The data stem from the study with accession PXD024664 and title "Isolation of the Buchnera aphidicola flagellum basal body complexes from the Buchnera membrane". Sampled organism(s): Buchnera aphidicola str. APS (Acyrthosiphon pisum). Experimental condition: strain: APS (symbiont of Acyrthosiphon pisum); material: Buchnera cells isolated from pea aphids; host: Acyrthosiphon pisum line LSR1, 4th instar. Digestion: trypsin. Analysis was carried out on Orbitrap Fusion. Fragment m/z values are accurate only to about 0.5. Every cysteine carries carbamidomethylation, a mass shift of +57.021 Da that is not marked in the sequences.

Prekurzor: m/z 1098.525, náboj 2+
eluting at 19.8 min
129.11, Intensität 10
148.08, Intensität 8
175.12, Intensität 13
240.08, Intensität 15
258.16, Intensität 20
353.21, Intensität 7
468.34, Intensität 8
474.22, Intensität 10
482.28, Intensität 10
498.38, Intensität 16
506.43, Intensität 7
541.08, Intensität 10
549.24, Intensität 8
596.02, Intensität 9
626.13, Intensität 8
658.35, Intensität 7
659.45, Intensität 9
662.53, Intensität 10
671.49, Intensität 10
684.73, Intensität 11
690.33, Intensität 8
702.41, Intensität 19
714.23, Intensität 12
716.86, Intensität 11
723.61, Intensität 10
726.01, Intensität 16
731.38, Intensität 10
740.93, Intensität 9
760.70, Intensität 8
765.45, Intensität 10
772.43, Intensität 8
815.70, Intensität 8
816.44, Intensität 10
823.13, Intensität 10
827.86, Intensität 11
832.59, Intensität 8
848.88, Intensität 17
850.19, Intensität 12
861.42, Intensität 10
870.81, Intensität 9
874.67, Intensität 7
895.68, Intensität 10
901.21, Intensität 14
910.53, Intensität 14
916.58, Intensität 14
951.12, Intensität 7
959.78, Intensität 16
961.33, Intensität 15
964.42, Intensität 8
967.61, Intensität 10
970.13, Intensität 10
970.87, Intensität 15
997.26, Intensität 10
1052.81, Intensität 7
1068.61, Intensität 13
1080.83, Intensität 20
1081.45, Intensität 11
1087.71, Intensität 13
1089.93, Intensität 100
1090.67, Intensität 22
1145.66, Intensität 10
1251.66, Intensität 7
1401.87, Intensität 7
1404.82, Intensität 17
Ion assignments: y1+ +R (175.12) | y5+ (659.45) | y7+ +KE (916.58) | y16++ (970.13) | b2+ +QE (258.16) | b2-H2O+ (240.08) | b3-H2O+ (353.21) | b4-NH3+ (482.28) | a6+ (671.49) | a7+ (772.43) | parent-H2O++ (1089.93)
Potential peptides:
- QEIQEATSDYDKEKLNER - tentative, 60%
- anything else - tentative, 40%
Neutral mass: 2195.035 Da